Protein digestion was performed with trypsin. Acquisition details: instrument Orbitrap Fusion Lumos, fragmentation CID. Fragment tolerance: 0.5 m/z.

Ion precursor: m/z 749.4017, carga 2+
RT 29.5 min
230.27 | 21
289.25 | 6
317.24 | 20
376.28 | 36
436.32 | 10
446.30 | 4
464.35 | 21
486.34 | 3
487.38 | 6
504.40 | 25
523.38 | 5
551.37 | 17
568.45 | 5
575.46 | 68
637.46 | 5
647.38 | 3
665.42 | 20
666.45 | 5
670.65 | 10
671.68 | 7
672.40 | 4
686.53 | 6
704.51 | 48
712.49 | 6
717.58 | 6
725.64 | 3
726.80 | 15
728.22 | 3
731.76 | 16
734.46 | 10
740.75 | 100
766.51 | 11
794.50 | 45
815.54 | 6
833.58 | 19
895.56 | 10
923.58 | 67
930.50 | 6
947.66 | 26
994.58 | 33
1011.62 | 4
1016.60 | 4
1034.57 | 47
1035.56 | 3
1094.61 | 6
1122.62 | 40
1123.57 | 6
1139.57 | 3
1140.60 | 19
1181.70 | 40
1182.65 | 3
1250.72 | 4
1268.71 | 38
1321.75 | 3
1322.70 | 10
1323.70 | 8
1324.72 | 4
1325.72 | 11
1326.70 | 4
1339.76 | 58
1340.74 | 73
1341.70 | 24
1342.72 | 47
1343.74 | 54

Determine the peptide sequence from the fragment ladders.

Precursor at m/z 749.4017 and 2+, hence neutral mass 1496.789 Da.

y ladder, starting at 19.018 for water plus a proton, read from the C-terminus:
y1 376.28: +357.26 = K(+229.16)
y2 504.40: +128.12 = Q
y3 575.46: +71.06 = A
y4 704.51: +129.05 = E
y5 833.58: +129.07 = E
y6 947.66: +114.08 = N
y7 1034.57: +86.91 = S
y8 1181.70: +147.13 = F
From: last y ion; to: whole peptide (MH+); difference: 316.10 = S with the terminal +229.16

In the b series, reading runs from the N-terminus and begins at a proton (1.007):
b1 317.24: +316.23 = S with the terminal +229.16
b2 464.35: +147.11 = F
b3 551.37: +87.02 = S
b4 665.42: +114.05 = N
b5 794.50: +129.08 = E
b6 923.58: +129.08 = E
b7 994.58: +71.00 = A
b8 1122.62: +128.04 = Q
Taking water and the last b ion from MH+ leaves 357.17 = K(+229.16)

The match is [TMT6plex]-SFSNEEAQK[TMT6plex] (calculated mass 1496.788 Da).

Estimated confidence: 99%
Interpreted peaks:
289.25,a(1)
317.24,b(1)
376.28,y(1)
436.32,a(2)
446.30,b(2)-H2O
464.35,b(2)
486.34,y(2)-H2O
487.38,y(2)-NH3
504.40,y(2)
523.38,a(3)
551.37,b(3)
575.46,y(3)
637.46,a(4)
647.38,b(4)-H2O
665.42,b(4)
666.45,b(4) iso1
686.53,y(4)-H2O
704.51,y(4)
740.75,precursor-H2O²⁺
766.51,a(5)
794.50,b(5)
815.54,y(5)-H2O
833.58,y(5)
895.56,a(6)
923.58,b(6)
930.50,y(6)-NH3
947.66,y(6)
994.58,b(7)
1016.60,y(7)-H2O
1034.57,y(7)
1035.56,y(7) iso1
1094.61,a(8)
1122.62,b(8)
1123.57,b(8) iso1
1181.70,y(8)
1182.65,y(8) iso1